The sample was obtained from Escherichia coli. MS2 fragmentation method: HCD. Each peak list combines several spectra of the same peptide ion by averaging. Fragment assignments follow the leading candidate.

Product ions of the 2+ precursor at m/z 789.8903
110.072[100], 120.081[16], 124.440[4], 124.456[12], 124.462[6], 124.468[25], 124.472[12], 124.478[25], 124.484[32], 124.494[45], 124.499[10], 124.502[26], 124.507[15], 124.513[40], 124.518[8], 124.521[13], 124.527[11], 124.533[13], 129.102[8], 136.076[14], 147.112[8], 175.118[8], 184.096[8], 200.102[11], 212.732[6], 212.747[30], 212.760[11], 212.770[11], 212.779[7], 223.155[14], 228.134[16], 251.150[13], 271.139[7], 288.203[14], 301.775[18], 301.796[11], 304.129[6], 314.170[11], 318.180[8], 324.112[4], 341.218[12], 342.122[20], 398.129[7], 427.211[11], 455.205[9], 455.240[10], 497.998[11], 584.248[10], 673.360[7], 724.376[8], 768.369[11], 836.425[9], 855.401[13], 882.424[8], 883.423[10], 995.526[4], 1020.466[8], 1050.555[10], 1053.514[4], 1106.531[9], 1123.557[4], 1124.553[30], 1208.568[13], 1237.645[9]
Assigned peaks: {"imm. H": 110.072, "internal ELA": 314.170, "y2": 318.180, "b3-H2O": 324.112, "b3": 342.122, "a4": 427.211, "b4": 455.205, "y3": 455.240, "b5": 584.248, "y6": 724.376, "b7": 768.369, "b8": 855.401, "y9": 995.526, "b11-H2O": 1106.531, "y11": 1237.645}
Best match: M(+15.99)GHIELASPTAHIW
Est. probability: 99%
PTMs: oxidation on M1 | Formula: C71H107N19O20S | Calculated mass: 1577.7660 Da | Intensity explained: 26% | Species: Escherichia coli | Stretches of unproven order: M1-H3, L6-A7, P9-A11, I13-W14